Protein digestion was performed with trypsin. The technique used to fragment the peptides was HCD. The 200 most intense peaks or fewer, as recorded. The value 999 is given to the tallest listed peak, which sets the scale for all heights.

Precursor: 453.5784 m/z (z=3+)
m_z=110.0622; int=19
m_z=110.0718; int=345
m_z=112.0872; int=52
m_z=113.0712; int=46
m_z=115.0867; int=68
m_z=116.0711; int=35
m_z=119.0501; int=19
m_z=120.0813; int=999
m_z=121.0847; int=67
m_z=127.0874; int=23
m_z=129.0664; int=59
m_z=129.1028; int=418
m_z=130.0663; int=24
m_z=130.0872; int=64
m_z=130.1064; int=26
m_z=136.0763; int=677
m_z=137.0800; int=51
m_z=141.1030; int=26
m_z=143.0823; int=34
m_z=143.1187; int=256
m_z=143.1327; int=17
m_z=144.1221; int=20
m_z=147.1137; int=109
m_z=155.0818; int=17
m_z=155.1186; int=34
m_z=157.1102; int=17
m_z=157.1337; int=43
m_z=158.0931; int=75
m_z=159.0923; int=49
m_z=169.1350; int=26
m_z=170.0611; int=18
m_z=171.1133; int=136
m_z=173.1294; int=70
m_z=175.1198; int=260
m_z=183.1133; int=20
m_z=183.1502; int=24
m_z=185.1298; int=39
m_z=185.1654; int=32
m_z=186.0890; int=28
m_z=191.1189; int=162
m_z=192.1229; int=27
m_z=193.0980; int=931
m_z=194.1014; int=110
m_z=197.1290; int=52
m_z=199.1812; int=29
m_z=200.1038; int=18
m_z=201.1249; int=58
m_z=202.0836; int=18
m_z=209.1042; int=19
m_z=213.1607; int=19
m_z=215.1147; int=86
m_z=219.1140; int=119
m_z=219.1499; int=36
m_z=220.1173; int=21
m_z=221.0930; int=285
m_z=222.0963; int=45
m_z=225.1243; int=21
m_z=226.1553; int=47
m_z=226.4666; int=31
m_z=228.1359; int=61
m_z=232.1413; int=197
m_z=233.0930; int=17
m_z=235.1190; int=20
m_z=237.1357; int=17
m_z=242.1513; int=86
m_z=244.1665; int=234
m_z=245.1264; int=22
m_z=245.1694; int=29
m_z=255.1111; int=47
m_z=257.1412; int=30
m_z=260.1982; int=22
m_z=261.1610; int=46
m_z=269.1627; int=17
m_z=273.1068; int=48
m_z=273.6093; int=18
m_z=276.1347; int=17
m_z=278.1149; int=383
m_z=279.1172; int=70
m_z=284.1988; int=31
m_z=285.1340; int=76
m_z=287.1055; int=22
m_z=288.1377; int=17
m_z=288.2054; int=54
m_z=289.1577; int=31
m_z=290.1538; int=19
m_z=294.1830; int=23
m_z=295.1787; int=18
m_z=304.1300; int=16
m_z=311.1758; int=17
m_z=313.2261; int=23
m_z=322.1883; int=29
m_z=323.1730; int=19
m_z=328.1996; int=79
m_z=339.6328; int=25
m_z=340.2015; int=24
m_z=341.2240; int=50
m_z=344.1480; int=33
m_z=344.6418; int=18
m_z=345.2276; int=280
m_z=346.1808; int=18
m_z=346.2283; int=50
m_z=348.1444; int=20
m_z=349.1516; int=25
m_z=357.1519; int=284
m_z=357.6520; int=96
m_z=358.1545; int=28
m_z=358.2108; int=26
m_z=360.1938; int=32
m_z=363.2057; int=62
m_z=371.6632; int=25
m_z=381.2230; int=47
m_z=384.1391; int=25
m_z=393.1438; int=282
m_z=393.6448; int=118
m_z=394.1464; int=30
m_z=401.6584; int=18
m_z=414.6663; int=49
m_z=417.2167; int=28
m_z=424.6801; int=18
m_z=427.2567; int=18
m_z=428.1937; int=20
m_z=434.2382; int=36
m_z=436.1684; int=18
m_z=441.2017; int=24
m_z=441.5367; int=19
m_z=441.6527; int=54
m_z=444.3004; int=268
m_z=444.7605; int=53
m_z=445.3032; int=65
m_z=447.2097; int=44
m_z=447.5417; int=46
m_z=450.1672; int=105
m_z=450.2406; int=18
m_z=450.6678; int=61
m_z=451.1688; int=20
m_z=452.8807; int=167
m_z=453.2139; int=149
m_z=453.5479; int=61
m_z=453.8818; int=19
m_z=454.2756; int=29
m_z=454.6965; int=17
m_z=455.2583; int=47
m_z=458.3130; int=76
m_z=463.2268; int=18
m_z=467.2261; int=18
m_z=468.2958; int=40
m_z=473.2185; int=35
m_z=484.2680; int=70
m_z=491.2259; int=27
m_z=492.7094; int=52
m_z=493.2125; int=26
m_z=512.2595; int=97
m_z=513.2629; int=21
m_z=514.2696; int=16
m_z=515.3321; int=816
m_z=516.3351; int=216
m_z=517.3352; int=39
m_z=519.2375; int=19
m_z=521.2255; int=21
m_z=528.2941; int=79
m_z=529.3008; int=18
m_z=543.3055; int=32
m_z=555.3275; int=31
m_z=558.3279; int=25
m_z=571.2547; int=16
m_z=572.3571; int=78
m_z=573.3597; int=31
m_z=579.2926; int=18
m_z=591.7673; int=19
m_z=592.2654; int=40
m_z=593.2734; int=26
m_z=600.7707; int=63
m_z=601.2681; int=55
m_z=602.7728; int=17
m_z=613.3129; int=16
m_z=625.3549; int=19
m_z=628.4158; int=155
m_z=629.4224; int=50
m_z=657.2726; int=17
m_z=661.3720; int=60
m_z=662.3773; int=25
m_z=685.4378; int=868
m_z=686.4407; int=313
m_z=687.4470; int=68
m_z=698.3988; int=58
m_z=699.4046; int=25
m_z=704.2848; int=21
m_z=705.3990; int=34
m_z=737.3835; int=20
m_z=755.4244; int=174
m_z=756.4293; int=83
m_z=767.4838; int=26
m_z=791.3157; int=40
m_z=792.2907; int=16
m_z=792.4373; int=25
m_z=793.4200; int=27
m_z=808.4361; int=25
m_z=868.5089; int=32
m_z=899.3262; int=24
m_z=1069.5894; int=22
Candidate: FAAGGSLGGIFHPK
Match probability: 0.99
Modified residues: none; Theoretical neutral mass: 1357.7143 Da; Intensity explained: 21%; Cleavages seen: 9 of 13; Measured neutral mass: 1357.713 Da; Stretches of unproven order: F1-A2, G4-S6, G9-I10
Marked peaks: 110.0718 = imm. H, 120.0813 = imm. F, 121.0847 = imm. F+i, 129.1028 = y1-H2O, 130.0872 = y1-NH3, 130.1064 = y1-H2O+i, 147.1137 = y1, 186.0890 = int AGG, 191.1189 = y3^2, 200.1038 = int AAG, 202.0836 = int GGS, 219.1140 = b2, 220.1173 = b2+i, 226.1553 = y2-H2O, 228.1359 = int LGG, 244.1665 = y2, 245.1694 = y2+i, 290.1538 = b3, 381.2230 = y3, 473.2185 = b6-H2O, 491.2259 = b6, 528.2941 = y4, 529.3008 = y4+i, 698.3988 = y6, 699.4046 = y6+i, 755.4244 = y7, 756.4293 = y7+i, 868.5089 = y8, 1069.5894 = y11